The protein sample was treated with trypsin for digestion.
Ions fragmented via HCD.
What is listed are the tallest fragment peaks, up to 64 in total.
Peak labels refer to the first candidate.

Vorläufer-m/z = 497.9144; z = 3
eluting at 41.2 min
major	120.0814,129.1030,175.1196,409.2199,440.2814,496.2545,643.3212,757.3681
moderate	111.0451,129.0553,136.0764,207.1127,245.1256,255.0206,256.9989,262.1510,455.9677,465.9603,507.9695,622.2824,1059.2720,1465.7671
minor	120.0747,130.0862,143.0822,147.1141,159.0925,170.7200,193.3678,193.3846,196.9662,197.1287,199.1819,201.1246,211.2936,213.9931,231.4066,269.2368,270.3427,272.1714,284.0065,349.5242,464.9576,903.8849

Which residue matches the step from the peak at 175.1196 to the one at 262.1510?
The distance between the peaks is 87.0314, which fits the residue mass of serine (S), 87.0320.

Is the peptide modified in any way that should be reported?
No, nothing to report.

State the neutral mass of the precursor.
1490.721 Da, obtained as 3 × (m/z − 1.00728).

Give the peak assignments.
120.08,F immonium
136.08,Y immonium
175.12,y1
245.13,y2-NH3
262.15,y2
409.22,y3
496.25,y4
622.28,b5
643.32,y5
757.37,y6

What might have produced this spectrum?
1) YKNSEINFSFSR (near certain, 98%)